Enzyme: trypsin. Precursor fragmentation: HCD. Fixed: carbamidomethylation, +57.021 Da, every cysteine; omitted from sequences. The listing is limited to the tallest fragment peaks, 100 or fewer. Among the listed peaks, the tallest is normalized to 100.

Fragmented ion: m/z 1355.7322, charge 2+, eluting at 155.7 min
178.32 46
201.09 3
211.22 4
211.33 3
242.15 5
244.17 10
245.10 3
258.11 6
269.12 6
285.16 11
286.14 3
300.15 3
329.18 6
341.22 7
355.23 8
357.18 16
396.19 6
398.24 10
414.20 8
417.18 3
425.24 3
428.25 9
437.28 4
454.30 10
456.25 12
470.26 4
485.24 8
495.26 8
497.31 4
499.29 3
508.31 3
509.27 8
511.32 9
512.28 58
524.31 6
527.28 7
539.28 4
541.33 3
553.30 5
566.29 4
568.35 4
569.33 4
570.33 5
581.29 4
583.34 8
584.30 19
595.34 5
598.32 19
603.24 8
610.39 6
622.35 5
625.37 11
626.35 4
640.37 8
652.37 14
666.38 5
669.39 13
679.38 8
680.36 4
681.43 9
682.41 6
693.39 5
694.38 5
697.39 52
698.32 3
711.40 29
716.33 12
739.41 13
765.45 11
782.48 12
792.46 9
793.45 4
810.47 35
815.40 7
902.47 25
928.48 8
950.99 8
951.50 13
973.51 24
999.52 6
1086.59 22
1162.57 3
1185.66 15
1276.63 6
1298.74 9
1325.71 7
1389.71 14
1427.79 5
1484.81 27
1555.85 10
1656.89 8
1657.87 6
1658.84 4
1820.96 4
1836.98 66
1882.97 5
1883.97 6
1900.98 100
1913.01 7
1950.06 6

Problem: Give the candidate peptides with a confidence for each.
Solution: {"VAEGVQLLPM(+15.99)TAGEIVLAYNLPGNPK": "high"}

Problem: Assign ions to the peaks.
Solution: 201.09 (AE internal), 242.15 (QL internal), 244.17 (y2), 245.10 (PM(+15.99) internal), 258.11 (AEG internal), 269.12 (PGN internal), 285.16 (GVQ internal), 286.14 (EGV internal), 300.15 (b3), 329.18 (a4), 341.22 (VQL internal), 355.23 (QLL internal), 357.18 (b4), 398.24 (GVQL internal), 414.20 (EGVQ internal), 417.18 (PM(+15.99)TA internal), 428.25 (a5), 454.30 (VQLL internal), 456.25 (b5), 495.26 (y5-NH3), 512.28 (y5), 566.29 (b6-H2O), 584.30 (b6), 603.24 (PM(+15.99)TAGE internal), 625.37 (y6), 669.39 (a7), 679.38 (b7-H2O), 680.36 (b7-NH3), 697.39 (b7), 739.41 (y7), 782.48 (a8), 792.46 (b8-H2O), 793.45 (b8-NH3), 810.47 (b8), 902.47 (y8), 950.99 (y18(2+)), 951.50 (y18(2+)+i), 973.51 (y9), 1086.59 (y10), 1185.66 (y11), 1298.74 (y12), 1427.79 (y13), 1484.81 (y14), 1555.85 (y15), 1656.89 (y16), 1836.98 (y18-CH4SO), 1882.97 (y18-H2O), 1883.97 (y18-NH3), 1900.98 (y18), 1950.06 (y19-CH4SO)

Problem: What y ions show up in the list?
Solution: y2, y5, y6, y7, y8, y9, y10, y11, y12, y13, y14, y15, y16 and y18.

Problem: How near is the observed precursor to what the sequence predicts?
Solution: The deviation from the calculated m/z of 1355.7278 is +3.2 ppm.